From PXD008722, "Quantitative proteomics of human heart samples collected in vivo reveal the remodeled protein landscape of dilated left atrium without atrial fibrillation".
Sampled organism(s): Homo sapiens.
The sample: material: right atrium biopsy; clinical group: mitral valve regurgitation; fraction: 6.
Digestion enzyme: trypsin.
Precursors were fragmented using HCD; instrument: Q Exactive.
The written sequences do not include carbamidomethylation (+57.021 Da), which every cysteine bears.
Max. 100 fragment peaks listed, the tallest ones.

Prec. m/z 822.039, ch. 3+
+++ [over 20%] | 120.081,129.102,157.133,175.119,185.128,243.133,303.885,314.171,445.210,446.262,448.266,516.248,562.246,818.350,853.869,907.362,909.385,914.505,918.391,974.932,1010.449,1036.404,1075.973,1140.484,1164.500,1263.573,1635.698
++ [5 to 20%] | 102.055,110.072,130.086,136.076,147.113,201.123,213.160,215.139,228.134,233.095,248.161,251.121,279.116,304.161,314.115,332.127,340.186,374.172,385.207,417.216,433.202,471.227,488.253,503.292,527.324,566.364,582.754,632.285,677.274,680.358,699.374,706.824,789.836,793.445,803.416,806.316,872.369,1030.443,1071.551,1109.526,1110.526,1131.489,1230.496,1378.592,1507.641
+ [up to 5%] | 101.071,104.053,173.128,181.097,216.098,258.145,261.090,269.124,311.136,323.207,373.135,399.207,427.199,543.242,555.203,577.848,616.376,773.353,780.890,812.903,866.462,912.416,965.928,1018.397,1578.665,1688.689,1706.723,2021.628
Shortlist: {"ALEMAIEAGAEDVKETEDEEER": "99%"}
PTMs: none
Molecular formula: C100H162N26O44S
Monoisotopic mass: 2463.0959 Da
Intensity explained: 72%
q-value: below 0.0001
Protein match: Translational activator of cytochrome c oxidase 1 (TACO1, Q9BSH4)
Organism: Homo sapiens
Precursor neutral mass: 2463.095 Da
Residues whose order the peaks leave open: A1-L2
Marked peaks:
mz,ion
102.055,E immonium
104.053,M immonium
157.133,a2
175.119,y1
185.128,b2
215.139,internal-LE-CO
233.095,internal-EM-CO
243.133,internal-LE
258.145,internal-KE
261.090,internal-EM
304.161,y2
314.115,internal-EMA-H2O
314.171,b3
332.127,internal-EMA
373.135,internal-GAED
374.172,internal-LEM
385.207,internal-AIEA
417.216,a4
427.199,b4-H2O
433.202,y3
445.210,b4
488.253,a5
516.248,b5
562.246,y4
582.754,y9^2+
632.285,y10^2+
677.274,y5
789.836,y13^2+
806.316,y6
818.350,y14^2+
853.869,y15^2+
907.362,y7
909.385,y16-H2O^2+
918.391,y16^2+
965.928,y17-H2O^2+
974.932,y17^2+
1010.449,y18^2+
1018.397,y8-H2O
1036.404,y8
1075.973,y19^2+
1131.489,y20-H2O^2+
1140.484,y20^2+
1164.500,y9
1263.573,y10
1378.592,y11
1507.641,y12
1578.665,y13
1635.698,y14
1706.723,y15